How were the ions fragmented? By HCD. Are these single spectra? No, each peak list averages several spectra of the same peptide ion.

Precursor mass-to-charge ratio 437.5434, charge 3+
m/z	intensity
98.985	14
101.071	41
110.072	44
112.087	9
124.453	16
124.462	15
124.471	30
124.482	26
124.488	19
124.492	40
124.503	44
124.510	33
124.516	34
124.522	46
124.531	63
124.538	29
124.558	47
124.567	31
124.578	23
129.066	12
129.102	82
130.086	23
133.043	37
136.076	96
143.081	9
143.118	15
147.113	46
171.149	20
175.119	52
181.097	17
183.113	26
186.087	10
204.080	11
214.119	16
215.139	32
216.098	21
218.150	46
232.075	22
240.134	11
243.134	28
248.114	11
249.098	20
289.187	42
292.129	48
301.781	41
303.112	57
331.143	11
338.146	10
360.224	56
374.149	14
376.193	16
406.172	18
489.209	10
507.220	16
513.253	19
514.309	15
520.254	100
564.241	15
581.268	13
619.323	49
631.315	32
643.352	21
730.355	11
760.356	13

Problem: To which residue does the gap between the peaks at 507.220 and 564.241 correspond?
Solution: The separation is 57.021, consistent with glycine (G) at residue mass 57.021.

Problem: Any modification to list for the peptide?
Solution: Reportable modification: yes; carbamidomethylation on C8.

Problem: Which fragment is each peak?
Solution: 101.071: imm(Q), 129.102: y1-18, 130.086: y1-17, 133.043: imm(C(cam)), 136.076: imm(Y), 147.113: y1, 214.119: internal AAA, 218.150: y2, 289.187: y3, 292.129: b2, 303.112: internal C[Carbamidomethyl]AA, 331.143: internal VC[Carbamidomethyl]A, 360.224: y4, 374.149: internal C[Carbamidomethyl]AAA, 406.172: b3, 489.209: b4-18, 507.220: b4, 520.254: y5, 564.241: b5, 619.323: y6, 730.355: y7-17

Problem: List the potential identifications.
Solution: YQNTGQVC[Carbamidomethyl]AAAK
Certainty: 99%
Alternatives: -

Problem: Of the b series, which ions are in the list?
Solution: b2, b3, b4 and b5.

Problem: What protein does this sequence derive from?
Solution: Succinate semialdehyde dehydrogenase [NAD(P)+] Sad (sad, P76149), residues 261 to 272.

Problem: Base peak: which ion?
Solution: At m/z 520.254 the ion is y5, which denotes the last 5 residues (CAAAK), charge 1+.